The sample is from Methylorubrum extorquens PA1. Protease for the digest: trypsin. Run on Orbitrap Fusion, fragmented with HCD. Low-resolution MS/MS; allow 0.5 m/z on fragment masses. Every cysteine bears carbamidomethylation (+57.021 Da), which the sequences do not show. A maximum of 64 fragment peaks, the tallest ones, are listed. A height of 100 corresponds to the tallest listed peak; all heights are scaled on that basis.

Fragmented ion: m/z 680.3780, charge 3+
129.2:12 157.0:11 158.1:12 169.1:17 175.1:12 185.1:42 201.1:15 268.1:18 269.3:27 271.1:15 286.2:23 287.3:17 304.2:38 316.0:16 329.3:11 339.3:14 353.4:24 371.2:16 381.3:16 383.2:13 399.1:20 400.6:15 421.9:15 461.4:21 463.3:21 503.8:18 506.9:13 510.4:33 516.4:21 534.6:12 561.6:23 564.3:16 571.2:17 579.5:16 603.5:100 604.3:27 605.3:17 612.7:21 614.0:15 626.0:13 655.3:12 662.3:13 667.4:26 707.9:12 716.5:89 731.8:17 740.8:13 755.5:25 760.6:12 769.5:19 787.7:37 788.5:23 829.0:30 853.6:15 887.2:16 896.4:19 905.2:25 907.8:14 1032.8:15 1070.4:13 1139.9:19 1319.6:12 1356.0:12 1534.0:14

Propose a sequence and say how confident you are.
LATIPVGTAPFALALSPDER - 0.99

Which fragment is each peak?
158.1 → y_1-NH3
175.1 → y_1
185.1 → b_2
286.2 → b_3
304.2 → y_2
381.3 → b_4-H2O
461.4 → b_10^2
516.4 → y_4
561.6 → b_12-H2O^2
603.5 → y_5
716.5 → y_6
769.5 → y_7-H2O
787.7 → y_7
788.5 → y_7+i
1139.9 → b_12

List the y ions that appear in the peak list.
y1, y2, y4, y5, y6 and y7.

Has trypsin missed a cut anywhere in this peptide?
The peptide contains none.

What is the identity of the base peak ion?
The peak at m/z 603.5 is the ion y_5, which here means the last 5 residues (SPDER), charge 1+.

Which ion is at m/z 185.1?
The peak at m/z 185.1 comes from b_2, that is, the first 2 residues (LA), charge 1+.